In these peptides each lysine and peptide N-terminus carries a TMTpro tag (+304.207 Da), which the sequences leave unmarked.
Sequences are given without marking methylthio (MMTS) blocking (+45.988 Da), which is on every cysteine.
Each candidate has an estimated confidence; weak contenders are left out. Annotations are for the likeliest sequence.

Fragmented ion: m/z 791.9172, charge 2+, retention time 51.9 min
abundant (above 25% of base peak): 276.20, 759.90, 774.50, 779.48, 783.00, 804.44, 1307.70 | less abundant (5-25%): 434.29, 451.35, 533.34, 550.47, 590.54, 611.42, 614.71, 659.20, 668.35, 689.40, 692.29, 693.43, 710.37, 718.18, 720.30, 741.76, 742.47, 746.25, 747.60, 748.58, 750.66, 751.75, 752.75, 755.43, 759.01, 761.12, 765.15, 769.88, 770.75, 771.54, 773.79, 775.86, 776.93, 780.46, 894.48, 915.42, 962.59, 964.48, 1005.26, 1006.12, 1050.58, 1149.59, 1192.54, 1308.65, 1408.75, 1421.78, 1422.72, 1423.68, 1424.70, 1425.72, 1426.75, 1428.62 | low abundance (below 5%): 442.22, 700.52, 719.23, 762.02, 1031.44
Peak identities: 276.20 y2, 434.29 b1, 533.34 b2, 590.54 b3, 689.40 b4, 692.29 y6, 779.48 y7, 780.46 y7 isotope, 783.00 parent-H2O^2, 804.44 b5, 894.48 y8, 1050.58 y10, 1149.59 y11, 1192.54 b9, 1307.70 b10, 1308.65 b10 isotope, 1408.75 b11
What it could be:
1. EVGVDSSLTDTR, 0.99
Mods: only the fixed ones | Elemental formula: C59[13C]7H112N16[15N]2O26 | Monoisotopic mass: 1581.8171 Da | Precursor mass error: +1.8 ppm | Intensity explained: 48% | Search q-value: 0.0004 | From protein: Serine/threonine-protein kinase Nek1 (NEK1, Q96PY6) | Residues: 682-693 | Taxon: Homo sapiens | Measured neutral mass: 1581.820 Da

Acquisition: The sample was obtained from Homo sapiens. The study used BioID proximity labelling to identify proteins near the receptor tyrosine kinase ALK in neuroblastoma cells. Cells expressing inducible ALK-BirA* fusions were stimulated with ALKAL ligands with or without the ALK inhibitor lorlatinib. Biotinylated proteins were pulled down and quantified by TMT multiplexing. Streptavidin pull-down of biotinylated proteins, on-bead LysC/trypsin digestion, TMTpro 16-plex labelling, high-pH reversed-phase fractionation into 5 fractions; nanoLC C18 on Orbitrap Fusion Lumos, SPS-MS3 reporter quantitation. Conditions of this sample: strain: neuroblastoma cell line expressing inducible ALK-BirA*; material: cells; extract: streptavidin pull-down of biotinylated proteins. Enzyme used for proteolysis: trypsin. Tandem mass spectra were obtained on Orbitrap Fusion Lumos by means of CID fragmentation. Expect fragment mass errors of up to 0.5 m/z.